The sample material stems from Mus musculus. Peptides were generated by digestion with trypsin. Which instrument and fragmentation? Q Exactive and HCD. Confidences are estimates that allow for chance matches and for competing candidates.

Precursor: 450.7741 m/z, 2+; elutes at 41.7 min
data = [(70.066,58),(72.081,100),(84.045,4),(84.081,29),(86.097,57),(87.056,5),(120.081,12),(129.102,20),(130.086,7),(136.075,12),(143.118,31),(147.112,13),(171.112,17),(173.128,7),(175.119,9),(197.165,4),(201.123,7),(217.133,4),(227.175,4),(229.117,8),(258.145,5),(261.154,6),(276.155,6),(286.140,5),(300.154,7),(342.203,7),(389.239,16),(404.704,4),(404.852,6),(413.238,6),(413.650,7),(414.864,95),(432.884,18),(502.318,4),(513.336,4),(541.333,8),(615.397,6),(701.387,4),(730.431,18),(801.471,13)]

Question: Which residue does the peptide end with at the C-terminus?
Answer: Lysine, i.e. K.

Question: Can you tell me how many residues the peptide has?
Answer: The peptide is 8 residues long.

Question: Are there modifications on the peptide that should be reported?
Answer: No, none.

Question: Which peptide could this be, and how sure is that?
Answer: VADLILEK
How sure: 0.99

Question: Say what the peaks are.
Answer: y1 (147.11); y2 (276.16); y3 (389.24); y4 (502.32); y6 (730.43); y7 (801.47); b2 (171.11); b3 (286.14); y1-H2O (129.10); y1-NH3 (130.09); a2 (143.12); a3 (258.15); internal DL-CO (201.12); internal LI (227.18); internal DL (229.12); internal ADL (300.15); internal DLI (342.20); internal ADLI (413.24); imm. V (72.08); imm. E-H2O (84.05); imm. K-NH3 (84.08); imm. L/I (86.10)

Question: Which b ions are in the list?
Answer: b2 and b3.